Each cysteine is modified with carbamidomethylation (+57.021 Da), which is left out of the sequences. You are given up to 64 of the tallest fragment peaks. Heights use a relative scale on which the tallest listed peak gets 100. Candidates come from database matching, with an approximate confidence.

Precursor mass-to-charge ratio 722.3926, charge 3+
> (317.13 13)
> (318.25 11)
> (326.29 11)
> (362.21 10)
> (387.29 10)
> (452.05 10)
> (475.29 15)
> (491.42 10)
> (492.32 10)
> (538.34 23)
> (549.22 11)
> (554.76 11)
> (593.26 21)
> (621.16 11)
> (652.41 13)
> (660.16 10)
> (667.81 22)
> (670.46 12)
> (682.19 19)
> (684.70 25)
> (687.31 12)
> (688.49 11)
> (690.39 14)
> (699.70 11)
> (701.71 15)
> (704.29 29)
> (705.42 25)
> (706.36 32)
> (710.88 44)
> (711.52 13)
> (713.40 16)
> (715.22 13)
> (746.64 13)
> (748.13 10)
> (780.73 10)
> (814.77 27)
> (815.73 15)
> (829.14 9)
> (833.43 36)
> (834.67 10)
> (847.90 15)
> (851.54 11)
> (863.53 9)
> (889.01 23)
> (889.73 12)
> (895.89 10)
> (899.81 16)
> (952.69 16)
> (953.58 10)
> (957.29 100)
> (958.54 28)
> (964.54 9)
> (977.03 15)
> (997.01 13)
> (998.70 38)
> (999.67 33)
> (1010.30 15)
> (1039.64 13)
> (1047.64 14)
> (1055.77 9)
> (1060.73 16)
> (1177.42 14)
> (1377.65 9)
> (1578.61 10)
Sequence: DHN[+0.9840]GIITVMGKPLSLVLDNK 95%
PTMs: deamidation on N3
Theoretical neutral mass: 2164.1562 Da
Precursor mass error: -0.1 ppm
Share of listed intensity explained: 31%
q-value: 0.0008
Protein match: Ribosomal protein S9 (Tb08.28F14.630, Q57W62)
Taxon: Trypanosoma brucei
Residues the ladder does not order: D1-H2, G4-I5, T7-V8, M9-G10, P12-L13, L15-L17, D18-N19
Peak identities: y6 701.71, y9 +PLS 998.70, y15^2 814.77, y17^2 +GI 899.81, y18^2 +N[+0.9840] 957.29, b5 538.34, b6^2 +I 326.29, b8 +TV 851.54, b10 +MG 1039.64, b13 +KPL 1377.65, b17^2 895.89, b19^2 +DN 1010.30, b8-18 833.43, b9-18 964.54, b15-18^2 780.73

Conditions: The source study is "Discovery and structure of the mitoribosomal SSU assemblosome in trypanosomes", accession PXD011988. Sample species: Trypanosoma brucei brucei TREU927. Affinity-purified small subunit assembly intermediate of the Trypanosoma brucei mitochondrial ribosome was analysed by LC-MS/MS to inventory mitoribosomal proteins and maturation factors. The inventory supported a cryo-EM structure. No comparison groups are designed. Recorded for this sample: strain: TREU927; material: affinity-purified mitoribosomal small subunit assembly intermediate. Protease: trypsin. These spectra were measured on LTQ Orbitrap Elite. Low-resolution MS/MS; allow 0.5 m/z on fragment masses.